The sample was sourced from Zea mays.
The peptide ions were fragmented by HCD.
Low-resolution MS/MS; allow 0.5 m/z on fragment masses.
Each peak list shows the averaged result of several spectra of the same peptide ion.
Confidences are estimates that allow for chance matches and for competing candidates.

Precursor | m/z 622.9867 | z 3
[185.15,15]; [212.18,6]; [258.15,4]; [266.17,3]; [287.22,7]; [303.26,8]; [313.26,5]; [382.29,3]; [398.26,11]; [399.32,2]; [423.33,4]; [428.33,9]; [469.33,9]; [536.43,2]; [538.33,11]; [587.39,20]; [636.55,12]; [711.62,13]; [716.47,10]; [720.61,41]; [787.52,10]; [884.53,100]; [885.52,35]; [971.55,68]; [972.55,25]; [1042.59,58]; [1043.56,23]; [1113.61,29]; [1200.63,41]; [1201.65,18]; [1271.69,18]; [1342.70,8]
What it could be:
1. GAVLSPAASAASPAEFHQR (99%)
Molecular formula: C81H127N25O26
Matched intensity: 88%
Backbone bonds with an ion: 12 of 18
Fragment matches:
  303.26 y2+
  587.39 y4+
  716.47 y5+
  787.52 y6+
  884.53 y7+
  971.55 y8+
  1042.59 y9+
  1113.61 y10+
  1200.63 y11+
  1271.69 y12+
  636.55 y12++
  1342.70 y13+
  720.61 y14++
  428.33 b5+
  423.33 y3-NH3+
  711.62 y14-H2O++
  313.26 a4+
  885.52 y7+ isotope
  972.55 y8+ isotope
  1043.56 y9+ isotope
  1201.65 y11+ isotope